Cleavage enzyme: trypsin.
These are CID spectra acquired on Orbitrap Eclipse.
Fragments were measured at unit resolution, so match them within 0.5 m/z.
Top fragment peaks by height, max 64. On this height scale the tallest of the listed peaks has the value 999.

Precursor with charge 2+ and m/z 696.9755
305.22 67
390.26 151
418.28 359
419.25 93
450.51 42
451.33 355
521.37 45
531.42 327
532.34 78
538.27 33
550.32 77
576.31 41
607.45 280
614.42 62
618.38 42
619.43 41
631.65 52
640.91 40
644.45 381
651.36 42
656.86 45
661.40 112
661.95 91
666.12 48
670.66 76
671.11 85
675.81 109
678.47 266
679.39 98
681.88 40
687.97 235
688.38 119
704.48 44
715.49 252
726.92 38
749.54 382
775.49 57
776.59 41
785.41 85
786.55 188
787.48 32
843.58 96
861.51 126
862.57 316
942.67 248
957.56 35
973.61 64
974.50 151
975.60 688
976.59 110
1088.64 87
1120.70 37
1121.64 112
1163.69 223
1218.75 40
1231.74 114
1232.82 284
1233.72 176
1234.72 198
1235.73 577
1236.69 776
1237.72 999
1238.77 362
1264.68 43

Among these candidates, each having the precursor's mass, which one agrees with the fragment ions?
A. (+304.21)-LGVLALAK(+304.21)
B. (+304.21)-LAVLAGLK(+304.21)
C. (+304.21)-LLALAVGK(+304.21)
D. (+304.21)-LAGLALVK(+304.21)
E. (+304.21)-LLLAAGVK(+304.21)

E, peptide (+304.21)-LLLAAGVK(+304.21). Ion matches (b and y): 5 for A, 4 for B, 10 for C, 6 for D and 14 for E.

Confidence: 0.99
Peak annotations:
* 390.26 = a1+
* 418.28 = b1+
* 419.25 = b1+ isotope
* 451.33 = y1+
* 531.42 = b2+
* 550.32 = y2+
* 607.45 = y3+
* 644.45 = b3+
* 661.40 = y4-NH3+
* 678.47 = y4+
* 679.39 = y4+ isotope
* 687.97 = parent-H2O++
* 715.49 = b4+
* 749.54 = y5+
* 786.55 = b5+
* 787.48 = b5+ isotope
* 843.58 = b6+
* 862.57 = y6+
* 942.67 = b7+
* 957.56 = y7-H2O+
* 975.60 = y7+
* 976.59 = y7+ isotope